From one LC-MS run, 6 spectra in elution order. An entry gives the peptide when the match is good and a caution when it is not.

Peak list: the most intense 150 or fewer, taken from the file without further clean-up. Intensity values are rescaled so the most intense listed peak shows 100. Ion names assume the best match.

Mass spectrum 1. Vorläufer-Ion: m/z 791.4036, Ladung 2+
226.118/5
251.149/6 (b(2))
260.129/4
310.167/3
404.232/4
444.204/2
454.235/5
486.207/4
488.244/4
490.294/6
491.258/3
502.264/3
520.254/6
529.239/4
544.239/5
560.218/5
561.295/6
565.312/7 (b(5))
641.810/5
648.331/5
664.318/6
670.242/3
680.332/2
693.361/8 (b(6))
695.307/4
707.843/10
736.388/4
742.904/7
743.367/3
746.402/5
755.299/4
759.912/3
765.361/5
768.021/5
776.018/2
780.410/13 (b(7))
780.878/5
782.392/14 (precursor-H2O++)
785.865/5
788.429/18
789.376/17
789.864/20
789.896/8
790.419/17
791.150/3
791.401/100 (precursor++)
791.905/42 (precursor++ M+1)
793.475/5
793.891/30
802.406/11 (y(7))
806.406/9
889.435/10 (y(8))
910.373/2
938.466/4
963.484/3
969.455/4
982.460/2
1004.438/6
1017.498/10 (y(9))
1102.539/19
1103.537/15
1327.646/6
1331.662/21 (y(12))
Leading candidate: HLSNLQSPSQSVER
Assignment confidence: probable
Also possible: none
Matched intensity: 42%

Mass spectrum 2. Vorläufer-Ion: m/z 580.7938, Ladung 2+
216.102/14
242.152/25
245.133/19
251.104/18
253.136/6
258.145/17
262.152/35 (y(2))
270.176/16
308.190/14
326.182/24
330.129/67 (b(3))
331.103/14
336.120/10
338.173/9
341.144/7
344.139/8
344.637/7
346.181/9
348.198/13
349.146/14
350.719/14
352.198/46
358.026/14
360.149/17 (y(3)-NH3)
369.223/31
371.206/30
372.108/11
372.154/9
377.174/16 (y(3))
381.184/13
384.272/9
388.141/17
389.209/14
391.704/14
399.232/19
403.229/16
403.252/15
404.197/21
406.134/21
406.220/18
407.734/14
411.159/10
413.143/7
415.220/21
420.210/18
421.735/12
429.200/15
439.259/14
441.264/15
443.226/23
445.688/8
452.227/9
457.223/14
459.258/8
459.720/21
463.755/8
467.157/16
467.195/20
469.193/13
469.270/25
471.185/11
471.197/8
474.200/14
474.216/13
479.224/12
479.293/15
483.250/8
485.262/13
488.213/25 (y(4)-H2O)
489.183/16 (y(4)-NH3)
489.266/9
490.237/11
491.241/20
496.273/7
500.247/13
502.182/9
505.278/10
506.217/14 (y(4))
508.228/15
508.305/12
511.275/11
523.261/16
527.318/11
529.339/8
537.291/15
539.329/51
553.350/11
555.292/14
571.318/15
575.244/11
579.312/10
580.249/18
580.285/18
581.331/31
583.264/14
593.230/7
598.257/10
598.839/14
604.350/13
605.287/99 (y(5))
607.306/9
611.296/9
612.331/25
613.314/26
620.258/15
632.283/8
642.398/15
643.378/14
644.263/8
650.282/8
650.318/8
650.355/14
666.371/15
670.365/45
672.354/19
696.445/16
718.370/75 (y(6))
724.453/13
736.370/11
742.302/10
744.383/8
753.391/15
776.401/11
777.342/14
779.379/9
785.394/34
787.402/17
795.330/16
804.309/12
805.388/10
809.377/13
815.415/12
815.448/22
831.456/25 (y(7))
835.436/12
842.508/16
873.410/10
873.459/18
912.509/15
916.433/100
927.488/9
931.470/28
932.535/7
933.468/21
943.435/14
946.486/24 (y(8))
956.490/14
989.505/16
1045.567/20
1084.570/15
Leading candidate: VDDLLVEDSR
Assignment confidence: secure
Also possible: none
Matched intensity: 16%
Further peaks fit a co-eluting peptide: LQMDMVAPPR (2+), giving y(3) 369.223, y(5) 539.329, y(6) 670.365, y(7) 785.394, y(8) 916.433

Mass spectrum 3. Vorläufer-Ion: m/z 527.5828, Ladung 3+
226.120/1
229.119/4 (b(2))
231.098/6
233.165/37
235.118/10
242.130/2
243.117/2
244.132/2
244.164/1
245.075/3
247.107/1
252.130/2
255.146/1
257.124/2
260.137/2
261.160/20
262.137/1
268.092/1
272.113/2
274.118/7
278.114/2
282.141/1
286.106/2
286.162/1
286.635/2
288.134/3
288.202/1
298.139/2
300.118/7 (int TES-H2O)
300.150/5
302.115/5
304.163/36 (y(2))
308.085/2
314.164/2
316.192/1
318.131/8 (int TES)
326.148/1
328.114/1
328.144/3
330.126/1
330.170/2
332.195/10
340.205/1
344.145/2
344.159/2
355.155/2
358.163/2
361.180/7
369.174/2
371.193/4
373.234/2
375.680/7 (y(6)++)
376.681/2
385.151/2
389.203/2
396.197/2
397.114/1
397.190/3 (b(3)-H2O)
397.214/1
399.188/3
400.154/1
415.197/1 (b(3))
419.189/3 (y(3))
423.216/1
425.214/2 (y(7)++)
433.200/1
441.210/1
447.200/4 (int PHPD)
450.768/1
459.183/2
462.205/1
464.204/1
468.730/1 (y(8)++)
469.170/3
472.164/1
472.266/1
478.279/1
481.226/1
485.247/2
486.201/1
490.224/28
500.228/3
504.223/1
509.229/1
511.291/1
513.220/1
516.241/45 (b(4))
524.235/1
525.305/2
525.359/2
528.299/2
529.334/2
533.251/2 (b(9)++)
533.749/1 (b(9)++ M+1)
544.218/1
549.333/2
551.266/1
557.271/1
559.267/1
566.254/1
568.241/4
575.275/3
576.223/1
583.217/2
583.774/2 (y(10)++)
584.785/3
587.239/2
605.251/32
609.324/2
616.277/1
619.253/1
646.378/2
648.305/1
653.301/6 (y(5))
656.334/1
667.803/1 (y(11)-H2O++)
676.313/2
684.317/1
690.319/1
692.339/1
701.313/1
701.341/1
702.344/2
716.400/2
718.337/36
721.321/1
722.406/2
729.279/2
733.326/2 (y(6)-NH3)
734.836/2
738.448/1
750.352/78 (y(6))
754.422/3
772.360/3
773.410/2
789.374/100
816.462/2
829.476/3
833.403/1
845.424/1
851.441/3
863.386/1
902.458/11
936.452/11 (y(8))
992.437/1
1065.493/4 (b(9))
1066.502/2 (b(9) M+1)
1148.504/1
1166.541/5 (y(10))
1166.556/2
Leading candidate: LDWTESVPHPDER
Assignment confidence: secure
Also possible: none
Matched intensity: 32%

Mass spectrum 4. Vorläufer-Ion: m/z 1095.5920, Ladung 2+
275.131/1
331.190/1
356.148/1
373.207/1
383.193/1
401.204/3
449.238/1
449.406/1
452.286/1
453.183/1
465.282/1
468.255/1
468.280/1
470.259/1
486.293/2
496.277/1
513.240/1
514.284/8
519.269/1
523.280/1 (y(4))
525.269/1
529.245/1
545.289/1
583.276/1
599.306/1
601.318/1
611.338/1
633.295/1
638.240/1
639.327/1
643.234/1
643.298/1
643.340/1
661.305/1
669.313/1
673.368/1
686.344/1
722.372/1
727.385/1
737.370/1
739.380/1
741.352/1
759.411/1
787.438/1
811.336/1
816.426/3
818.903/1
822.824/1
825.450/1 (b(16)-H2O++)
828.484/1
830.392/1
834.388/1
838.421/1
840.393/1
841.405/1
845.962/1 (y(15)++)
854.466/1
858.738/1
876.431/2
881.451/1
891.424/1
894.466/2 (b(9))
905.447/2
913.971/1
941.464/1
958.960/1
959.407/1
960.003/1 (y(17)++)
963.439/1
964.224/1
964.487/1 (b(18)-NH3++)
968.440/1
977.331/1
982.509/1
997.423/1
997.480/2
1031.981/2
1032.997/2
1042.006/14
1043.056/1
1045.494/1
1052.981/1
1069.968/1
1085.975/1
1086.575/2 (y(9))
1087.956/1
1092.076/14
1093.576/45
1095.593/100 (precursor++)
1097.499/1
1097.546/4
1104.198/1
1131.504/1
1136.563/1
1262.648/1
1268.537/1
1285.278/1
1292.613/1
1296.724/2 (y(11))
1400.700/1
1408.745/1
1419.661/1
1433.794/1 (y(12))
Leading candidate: TAVLDGTVHPLTSYVINYVK
Assignment confidence: probable
Also possible: none
Matched intensity: 41%

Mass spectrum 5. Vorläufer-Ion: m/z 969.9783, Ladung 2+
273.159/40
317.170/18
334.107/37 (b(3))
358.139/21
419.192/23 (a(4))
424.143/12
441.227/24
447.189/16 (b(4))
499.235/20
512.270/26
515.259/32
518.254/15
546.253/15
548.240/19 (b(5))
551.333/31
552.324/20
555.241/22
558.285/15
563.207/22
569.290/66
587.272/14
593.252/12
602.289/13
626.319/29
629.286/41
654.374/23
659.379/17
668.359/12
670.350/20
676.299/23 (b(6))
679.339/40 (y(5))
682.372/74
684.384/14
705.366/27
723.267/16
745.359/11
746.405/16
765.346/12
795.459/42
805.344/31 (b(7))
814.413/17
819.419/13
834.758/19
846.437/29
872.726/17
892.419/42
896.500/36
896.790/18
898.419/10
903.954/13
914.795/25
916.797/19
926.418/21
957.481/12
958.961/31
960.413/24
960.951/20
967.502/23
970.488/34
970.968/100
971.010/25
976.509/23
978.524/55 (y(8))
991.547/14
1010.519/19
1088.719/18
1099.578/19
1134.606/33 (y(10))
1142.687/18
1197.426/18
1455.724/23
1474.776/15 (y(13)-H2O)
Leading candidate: M(ox)ADITQEGVSLVEDIFR
Assignment confidence: probable
Also possible: none
Matched intensity: 16%

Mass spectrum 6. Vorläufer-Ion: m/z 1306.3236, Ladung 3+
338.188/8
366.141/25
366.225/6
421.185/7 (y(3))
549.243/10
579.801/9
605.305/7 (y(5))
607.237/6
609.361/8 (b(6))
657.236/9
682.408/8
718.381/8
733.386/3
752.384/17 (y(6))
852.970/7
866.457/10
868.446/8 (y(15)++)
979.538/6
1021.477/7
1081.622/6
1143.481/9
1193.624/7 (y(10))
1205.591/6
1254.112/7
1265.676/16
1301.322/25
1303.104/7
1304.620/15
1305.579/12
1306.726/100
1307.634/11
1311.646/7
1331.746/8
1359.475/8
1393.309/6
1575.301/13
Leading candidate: APLDVIAFASLSLGM(ox)IYVGSC(cam)NEEVAQSIIFALMDR
Assignment confidence: uncertain
Also possible: none

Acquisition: Derived from Arabidopsis thaliana. Protein cleavage by trypsin. The instrument in this experiment was maXis.